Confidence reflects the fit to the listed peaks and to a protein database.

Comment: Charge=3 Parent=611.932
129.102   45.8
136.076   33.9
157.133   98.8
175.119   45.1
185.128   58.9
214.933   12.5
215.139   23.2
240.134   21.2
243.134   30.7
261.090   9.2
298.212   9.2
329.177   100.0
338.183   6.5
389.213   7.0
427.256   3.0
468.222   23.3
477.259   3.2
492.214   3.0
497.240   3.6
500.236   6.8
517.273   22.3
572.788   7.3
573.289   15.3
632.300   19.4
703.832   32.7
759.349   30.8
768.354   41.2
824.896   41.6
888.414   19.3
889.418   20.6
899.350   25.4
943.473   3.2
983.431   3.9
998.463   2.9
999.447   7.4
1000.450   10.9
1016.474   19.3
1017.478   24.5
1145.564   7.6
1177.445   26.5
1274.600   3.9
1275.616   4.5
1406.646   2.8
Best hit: GYDRYEDYDYRYR 90%
Mods: none | Elemental formula: C82H108N22O27 | Calculated monoisotopic mass: 1832.7754 Da | Bond coverage: 5 of 12 | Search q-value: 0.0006 | Source protein: Transformer-2 protein homolog alpha (Tra2a, E9QP00) | Observed mass: 1832.774 Da
Ion assignments:
175.119,y(1)
338.183,y(2)
329.177,y(4)++
468.222,y(6)++
492.214,b(4)
899.350,b(7)
1177.445,b(9)
477.259,y(3)-NH3
136.076,imm(Y)
Probably mixed in: ALIEMEKQQQDQVDR (3+), giving b(2) 185.128, b(3) 298.212, y(3) 389.213, b(4) 427.256, y(4) 517.273, y(5) 632.300, y(7) 888.414, y(8) 1016.474

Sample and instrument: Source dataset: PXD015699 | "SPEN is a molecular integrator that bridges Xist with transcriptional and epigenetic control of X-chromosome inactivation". organism=Mus musculus. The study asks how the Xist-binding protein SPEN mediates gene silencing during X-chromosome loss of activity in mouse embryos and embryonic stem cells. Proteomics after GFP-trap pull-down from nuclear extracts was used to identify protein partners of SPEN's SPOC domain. Conditions of this sample: material: nuclear extract; extract: GFP-trap immunoprecipitate. For digestion, trypsin was used. Acquisition: HCD on Q Exactive HF-X.